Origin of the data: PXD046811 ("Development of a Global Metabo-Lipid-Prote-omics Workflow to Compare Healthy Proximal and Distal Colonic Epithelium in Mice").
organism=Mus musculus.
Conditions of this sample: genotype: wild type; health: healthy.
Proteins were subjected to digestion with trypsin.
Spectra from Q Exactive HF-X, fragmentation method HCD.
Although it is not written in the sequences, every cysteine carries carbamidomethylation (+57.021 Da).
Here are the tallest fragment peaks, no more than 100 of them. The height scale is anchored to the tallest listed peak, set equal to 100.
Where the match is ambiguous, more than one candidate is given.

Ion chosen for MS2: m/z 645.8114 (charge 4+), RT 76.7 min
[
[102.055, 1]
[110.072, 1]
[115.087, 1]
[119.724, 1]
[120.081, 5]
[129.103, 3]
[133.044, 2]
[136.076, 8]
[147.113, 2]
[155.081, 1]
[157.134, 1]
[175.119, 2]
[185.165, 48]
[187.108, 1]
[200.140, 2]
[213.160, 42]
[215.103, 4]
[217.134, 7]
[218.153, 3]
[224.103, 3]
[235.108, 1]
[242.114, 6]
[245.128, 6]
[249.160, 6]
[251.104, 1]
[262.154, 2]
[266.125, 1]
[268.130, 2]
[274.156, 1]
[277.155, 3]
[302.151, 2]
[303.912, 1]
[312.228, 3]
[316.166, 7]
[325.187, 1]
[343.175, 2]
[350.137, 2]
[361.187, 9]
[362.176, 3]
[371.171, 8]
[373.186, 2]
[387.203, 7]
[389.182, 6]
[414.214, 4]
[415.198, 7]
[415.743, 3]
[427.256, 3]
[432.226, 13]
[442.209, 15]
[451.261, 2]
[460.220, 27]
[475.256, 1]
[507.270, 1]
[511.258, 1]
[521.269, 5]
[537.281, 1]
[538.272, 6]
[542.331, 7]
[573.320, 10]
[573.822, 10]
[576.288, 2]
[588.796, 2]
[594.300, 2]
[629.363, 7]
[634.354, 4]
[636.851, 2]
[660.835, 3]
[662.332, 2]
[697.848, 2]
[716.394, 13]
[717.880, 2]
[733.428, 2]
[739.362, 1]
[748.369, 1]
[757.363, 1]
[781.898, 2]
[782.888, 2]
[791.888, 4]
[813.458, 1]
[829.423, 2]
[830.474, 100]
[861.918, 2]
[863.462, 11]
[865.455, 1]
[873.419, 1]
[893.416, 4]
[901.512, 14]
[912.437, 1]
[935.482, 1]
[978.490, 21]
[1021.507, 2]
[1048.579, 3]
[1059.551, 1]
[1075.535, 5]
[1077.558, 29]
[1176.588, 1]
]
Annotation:
imm. Y 136.076
y8 893.416
y12^2 660.835
y14^2 781.898
y5-H2O^2 302.151
b5 594.300
y15^2 861.918
y1 175.119
b5-H2O 576.288
imm. C(cam) 133.044
y9 1021.507
y16^2 912.437
b6 757.363
b2 266.125
b4 507.270
y9^2 511.258
b6-H2O 739.362
imm. H 110.072
imm. E 102.055
Match: HQIQSYTCEIDALKGTNDSLMR
Chance of being right: 90%
Other contenders: -
Mods: only the fixed ones
Chemical formula: C107H174N32O38S2
Mass error: +2.2 ppm
Share of listed intensity explained: 7%
Bond coverage: 10 of 21
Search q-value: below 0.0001
From protein: Desmin (Des, P31001)
Location: 325-346
Precursor neutral mass: 2579.216 Da